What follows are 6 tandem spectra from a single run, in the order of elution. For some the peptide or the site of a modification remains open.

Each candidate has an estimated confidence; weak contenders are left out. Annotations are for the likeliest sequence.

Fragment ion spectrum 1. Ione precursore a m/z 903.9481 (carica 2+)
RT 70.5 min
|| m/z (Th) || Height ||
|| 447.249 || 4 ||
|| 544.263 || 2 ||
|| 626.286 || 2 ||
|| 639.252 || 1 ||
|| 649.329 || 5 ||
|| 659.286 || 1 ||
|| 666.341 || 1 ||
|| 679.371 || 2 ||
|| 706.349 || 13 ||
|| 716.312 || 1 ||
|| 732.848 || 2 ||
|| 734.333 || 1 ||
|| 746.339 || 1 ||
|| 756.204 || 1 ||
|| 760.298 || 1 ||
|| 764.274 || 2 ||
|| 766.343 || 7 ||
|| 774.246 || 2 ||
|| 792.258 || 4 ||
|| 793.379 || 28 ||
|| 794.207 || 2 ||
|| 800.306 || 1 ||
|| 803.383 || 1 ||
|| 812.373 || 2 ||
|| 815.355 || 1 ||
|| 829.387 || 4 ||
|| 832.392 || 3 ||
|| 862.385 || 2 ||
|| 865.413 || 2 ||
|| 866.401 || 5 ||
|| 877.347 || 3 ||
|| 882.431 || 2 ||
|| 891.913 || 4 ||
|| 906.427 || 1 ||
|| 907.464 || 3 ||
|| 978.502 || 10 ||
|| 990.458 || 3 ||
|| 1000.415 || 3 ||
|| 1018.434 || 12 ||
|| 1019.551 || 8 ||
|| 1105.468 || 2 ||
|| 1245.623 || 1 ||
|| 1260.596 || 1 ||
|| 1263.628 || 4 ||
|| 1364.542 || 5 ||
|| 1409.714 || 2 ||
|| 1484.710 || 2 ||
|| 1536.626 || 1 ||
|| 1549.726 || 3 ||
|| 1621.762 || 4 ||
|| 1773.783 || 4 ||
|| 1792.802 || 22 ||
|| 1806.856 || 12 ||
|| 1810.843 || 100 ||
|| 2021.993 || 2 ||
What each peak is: 766.343 -> y6; 865.413 -> y7; 978.502 -> y8; 1263.628 -> y11; 544.263 -> b5; 659.286 -> b6; 716.312 -> b7; 829.387 -> b8; 1245.623 -> y11-H2O; 803.383 -> y14-NH3^2
Candidate peptides:
#1 LAEETDGIIVSNDQFR, probability 0.90
Chemical formula: C77H123N21O29; Precursor error: +1.2 ppm; From protein: Protein KHNYN (KHNYN, O15037)

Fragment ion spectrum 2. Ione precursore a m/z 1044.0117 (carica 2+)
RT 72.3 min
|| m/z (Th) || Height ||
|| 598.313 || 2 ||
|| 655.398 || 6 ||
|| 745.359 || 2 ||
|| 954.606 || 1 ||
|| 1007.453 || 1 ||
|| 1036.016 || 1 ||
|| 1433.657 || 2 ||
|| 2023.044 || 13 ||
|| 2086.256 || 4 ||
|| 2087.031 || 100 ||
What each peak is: 655.398 -> y6; 745.359 -> y13^2; 598.313 -> b5; 2087.031 -> prec
Candidate peptides:
#1 ILQQDWSDLM[+15.9949]ADPAGVRR, probability 0.60

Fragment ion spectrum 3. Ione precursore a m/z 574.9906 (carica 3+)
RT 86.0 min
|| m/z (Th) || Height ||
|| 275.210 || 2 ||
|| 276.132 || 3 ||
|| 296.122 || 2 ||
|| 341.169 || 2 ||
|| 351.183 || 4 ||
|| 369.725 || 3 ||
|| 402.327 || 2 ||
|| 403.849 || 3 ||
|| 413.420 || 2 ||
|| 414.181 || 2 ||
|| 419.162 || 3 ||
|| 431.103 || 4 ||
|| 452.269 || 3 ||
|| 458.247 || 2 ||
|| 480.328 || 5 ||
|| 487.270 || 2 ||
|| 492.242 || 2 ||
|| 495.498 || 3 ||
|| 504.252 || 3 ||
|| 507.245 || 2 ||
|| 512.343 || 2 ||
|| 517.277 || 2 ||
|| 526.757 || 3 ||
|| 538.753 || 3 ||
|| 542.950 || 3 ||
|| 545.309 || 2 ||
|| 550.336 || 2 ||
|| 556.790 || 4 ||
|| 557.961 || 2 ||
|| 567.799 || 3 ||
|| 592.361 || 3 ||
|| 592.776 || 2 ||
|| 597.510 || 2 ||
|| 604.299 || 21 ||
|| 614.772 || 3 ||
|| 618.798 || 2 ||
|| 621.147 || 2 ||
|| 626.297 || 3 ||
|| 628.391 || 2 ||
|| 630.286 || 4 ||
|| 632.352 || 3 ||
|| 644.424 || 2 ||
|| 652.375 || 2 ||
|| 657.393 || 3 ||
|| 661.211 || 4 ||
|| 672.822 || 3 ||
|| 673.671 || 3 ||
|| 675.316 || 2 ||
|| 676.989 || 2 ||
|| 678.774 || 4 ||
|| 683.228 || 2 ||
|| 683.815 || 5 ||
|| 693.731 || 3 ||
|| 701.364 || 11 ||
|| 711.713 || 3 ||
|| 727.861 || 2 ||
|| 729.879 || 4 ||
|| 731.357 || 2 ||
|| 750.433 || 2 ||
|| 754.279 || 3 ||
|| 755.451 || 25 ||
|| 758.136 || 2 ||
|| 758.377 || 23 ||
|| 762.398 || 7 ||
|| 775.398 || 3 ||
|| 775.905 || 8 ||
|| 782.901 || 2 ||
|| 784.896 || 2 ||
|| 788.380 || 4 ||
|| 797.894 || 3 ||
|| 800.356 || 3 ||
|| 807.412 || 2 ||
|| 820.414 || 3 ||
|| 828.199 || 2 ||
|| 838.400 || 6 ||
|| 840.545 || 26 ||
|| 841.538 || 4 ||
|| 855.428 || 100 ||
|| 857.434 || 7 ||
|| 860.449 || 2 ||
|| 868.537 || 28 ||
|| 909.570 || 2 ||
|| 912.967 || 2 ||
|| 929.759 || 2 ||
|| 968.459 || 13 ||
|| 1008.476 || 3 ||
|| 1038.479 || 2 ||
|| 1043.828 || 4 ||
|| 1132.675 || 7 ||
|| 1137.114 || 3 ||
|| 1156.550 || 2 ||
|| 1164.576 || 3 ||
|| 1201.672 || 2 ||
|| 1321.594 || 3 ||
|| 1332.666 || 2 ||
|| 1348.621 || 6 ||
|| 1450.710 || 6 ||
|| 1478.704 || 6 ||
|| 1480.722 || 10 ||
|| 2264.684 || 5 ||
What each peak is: 517.277 -> y5; 604.299 -> y6; 701.364 -> y7; 351.183 -> y7^2; 758.377 -> y8; 855.428 -> y9; 480.328 -> b4; 755.451 -> b6; 868.537 -> b7; 838.400 -> y9-NH3; 369.725 -> b6-NH3^2; 840.545 -> a7; 276.132 -> internal FQ
Candidate peptides:
#1 LRPLFQLPGPSAAAER, probability 0.90
Chemical formula: C78H127N23O21; Precursor error: -4.5 ppm; From protein: Protein phosphatase 1 regulatory subunit 3G (PPP1R3G, B7ZBB8)

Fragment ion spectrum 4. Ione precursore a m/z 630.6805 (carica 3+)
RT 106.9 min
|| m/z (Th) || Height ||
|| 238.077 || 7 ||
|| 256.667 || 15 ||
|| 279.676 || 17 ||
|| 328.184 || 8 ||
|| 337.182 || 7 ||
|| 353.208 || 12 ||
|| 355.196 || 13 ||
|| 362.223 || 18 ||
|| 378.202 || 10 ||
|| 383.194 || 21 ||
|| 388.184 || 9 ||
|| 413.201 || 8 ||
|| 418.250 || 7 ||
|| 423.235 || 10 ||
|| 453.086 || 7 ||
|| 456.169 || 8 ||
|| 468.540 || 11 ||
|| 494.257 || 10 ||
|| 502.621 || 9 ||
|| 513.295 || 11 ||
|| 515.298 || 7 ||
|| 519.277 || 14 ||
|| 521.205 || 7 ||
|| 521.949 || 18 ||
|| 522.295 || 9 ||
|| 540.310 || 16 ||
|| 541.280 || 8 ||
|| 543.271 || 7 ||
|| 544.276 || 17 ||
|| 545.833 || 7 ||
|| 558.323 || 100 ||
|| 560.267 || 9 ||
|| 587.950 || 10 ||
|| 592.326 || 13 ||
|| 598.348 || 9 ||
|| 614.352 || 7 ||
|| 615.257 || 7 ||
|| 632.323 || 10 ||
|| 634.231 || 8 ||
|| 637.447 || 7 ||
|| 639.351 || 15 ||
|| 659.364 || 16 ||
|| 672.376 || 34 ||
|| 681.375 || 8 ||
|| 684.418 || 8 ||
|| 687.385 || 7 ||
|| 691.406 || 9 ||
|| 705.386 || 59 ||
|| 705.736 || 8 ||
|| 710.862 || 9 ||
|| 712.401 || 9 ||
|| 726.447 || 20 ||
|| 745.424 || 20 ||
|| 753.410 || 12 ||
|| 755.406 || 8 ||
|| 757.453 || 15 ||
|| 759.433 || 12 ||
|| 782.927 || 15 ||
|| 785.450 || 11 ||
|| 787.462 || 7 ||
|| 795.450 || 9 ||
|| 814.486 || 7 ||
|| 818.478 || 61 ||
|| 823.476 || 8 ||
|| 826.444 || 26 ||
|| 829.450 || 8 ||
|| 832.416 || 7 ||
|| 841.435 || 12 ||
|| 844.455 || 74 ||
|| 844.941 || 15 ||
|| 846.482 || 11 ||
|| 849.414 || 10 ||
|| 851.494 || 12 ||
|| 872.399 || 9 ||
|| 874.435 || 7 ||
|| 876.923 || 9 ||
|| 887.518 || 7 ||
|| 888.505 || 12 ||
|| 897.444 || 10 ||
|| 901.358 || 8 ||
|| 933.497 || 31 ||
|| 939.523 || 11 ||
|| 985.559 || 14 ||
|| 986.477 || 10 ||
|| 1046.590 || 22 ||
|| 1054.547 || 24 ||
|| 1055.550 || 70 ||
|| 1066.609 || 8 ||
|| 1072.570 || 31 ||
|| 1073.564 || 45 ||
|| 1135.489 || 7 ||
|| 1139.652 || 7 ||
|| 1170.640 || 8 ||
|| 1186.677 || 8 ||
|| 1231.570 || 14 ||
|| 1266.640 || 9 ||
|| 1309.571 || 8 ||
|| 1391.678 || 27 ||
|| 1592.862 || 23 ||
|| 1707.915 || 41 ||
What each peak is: 558.323 -> y5; 705.386 -> y6; 818.478 -> y7; 933.497 -> y8; 1046.590 -> y9; 681.375 -> y12^2; 745.424 -> y13^2; 844.455 -> b8; 1072.570 -> b10; 540.310 -> y5-H2O; 687.385 -> y6-H2O; 672.376 -> y12-H2O^2; 383.194 -> b4-H2O; 755.406 -> b7-H2O; 378.202 -> b7-H2O^2; 826.444 -> b8-H2O; 939.523 -> b9-H2O; 1054.547 -> b10-H2O; 1055.550 -> b10-NH3; 544.276 -> internal PFAID
Candidate peptides:
#1 EATVKPFAIDIFPVTNK, probability 0.90
Chemical formula: C89H140N20O25; Precursor error: -5.4 ppm; From protein: Inactive C-alpha-formylglycine-generating enzyme 2 (SUMF2, Q8NBJ7)

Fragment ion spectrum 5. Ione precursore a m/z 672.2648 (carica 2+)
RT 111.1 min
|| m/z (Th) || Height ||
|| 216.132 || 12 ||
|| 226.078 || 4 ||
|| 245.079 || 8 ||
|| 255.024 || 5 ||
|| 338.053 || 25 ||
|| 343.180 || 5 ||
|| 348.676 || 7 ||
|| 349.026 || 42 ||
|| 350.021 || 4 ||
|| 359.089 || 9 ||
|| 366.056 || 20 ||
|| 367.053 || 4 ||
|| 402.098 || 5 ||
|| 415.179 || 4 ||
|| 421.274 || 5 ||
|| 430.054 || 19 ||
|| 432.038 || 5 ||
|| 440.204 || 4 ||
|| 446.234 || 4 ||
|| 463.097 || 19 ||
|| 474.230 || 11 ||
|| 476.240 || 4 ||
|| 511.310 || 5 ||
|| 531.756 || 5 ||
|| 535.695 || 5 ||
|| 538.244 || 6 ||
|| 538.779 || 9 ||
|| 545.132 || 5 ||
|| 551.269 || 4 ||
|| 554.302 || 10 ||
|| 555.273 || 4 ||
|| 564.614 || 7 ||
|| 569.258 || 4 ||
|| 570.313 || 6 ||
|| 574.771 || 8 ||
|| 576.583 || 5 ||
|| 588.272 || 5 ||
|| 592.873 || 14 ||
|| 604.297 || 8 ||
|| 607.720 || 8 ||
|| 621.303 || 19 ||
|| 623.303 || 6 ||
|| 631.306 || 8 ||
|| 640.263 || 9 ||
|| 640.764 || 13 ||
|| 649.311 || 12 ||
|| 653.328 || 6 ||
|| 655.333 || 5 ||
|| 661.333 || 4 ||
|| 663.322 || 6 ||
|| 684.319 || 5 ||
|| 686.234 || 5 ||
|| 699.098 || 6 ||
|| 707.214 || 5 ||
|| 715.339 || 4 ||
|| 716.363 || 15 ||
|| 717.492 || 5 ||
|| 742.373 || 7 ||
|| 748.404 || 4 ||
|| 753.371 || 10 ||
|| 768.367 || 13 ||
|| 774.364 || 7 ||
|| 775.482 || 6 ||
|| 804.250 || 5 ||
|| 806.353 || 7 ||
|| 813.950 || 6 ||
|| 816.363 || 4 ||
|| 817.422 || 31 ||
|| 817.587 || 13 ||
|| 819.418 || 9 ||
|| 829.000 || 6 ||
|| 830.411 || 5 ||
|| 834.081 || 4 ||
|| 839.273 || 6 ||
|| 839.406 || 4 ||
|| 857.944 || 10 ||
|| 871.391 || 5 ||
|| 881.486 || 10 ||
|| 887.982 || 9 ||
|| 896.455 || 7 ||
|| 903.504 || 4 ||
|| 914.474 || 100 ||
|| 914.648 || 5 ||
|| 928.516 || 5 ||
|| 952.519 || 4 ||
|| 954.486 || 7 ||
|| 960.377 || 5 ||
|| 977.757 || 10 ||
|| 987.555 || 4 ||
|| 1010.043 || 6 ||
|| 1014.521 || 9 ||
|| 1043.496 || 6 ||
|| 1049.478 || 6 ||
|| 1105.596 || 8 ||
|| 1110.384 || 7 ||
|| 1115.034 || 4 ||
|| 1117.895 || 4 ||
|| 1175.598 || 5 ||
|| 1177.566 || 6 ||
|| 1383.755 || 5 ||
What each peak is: 621.303 -> y5; 1110.384 -> b9; 216.132 -> y2-H2O
Candidate peptides:
#1 GDEEEYWNSSK, probability 0.60

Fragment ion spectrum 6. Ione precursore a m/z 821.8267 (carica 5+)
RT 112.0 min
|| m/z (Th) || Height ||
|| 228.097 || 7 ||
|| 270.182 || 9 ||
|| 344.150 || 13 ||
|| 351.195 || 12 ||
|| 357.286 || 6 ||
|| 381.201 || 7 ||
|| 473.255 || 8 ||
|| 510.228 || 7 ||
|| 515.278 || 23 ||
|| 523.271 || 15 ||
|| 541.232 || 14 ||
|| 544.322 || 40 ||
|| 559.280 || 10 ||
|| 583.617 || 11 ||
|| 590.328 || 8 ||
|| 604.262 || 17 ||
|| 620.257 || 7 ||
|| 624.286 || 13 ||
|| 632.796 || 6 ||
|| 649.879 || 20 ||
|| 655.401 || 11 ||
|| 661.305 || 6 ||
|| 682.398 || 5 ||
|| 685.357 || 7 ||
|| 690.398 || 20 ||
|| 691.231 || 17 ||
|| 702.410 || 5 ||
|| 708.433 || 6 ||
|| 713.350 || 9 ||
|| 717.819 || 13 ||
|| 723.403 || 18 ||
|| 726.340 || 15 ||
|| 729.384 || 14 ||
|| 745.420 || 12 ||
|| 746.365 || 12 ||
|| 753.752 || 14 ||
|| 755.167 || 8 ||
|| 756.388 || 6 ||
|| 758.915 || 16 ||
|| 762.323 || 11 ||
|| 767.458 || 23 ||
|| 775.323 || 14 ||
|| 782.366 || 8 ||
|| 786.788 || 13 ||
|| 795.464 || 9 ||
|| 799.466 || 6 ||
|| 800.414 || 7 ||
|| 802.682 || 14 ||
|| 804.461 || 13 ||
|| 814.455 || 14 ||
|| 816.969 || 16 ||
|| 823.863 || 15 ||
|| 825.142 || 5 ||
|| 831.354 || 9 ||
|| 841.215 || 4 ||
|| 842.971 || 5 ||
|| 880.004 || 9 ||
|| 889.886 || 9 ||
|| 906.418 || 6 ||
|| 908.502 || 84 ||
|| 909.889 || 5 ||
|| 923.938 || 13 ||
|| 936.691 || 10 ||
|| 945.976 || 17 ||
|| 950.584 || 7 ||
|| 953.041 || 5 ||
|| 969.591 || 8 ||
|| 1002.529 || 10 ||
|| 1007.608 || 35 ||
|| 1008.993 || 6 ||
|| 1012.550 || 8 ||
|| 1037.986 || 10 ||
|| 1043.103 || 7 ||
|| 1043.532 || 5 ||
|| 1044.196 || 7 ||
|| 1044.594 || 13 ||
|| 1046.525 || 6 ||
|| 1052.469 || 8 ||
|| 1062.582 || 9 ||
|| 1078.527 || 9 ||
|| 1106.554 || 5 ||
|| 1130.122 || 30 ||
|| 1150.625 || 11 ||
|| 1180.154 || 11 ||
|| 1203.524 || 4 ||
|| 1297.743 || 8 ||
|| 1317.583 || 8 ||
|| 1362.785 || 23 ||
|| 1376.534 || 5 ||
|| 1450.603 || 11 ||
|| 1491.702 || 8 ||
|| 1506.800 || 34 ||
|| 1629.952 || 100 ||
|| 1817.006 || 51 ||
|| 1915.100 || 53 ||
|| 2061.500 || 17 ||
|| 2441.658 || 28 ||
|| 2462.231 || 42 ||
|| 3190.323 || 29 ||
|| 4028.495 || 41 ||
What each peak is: 1362.785 -> y12; 1629.952 -> y15; 880.004 -> y16^2; 908.502 -> y17^2; 1915.100 -> y18; 1043.103 -> y20^2; 1130.122 -> y22^2; 753.752 -> y22^3; 786.788 -> y23^3; 756.388 -> y36^5; 923.938 -> b17^2; 1044.594 -> y9-NH3; 270.182 -> internal AVV
Candidate peptides:
#1 ILTVEDHYYEGGIGEAVSSAVVGEPGITVTHLAVNRVPR, probability 0.60

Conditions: In terms of species, the sample is from Homo sapiens. Recorded for this sample: material: esophageal biopsy. Proteolysis was carried out with trypsin. Tandem mass spectra were obtained on timsTOF Pro 2.